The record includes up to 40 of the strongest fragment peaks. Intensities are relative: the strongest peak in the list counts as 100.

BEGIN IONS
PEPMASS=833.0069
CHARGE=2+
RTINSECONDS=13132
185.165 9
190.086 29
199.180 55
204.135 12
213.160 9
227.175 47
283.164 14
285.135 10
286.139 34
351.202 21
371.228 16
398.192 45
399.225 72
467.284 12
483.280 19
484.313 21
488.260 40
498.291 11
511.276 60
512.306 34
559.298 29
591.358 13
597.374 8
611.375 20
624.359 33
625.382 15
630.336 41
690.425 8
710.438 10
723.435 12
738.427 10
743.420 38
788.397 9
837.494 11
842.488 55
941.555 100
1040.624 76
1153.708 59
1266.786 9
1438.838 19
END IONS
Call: LLGDILVVVLAAHFGK, probability 0.99
Modifications: none; Calculated monoisotopic mass: 1664.0025 Da; Precursor mass error: -2.0 ppm; Bond coverage: 12 of 15; Residues whose order the peaks leave open: G3-D4, G15-K16
Matched peaks: {"185.165": "internal LV-CO", "199.180": "a(2)", "204.135": "y(2)", "213.160": "internal LV", "227.175": "b(2)", "285.135": "internal HF", "286.139": "internal LGD", "351.202": "y(3)", "371.228": "a(4)", "399.225": "b(4)", "484.313": "a(5)", "488.260": "y(4)", "512.306": "b(5)", "559.298": "y(5)", "630.336": "y(6)", "743.420": "y(7)", "842.488": "y(8)", "941.555": "y(9)", "1040.624": "y(10)", "1153.708": "y(11)", "1266.786": "y(12)", "1438.838": "y(14)"}

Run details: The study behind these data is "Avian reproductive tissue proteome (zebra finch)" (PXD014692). The sample under study is from Taeniopygia guttata. Recorded for this sample: run type: fraction series; extract: RIPA buffer protein extract, SDS-PAGE in-gel tryptic digest. The enzyme used for digestion was trypsin. MS instrument: Q Exactive | fragmentation: HCD.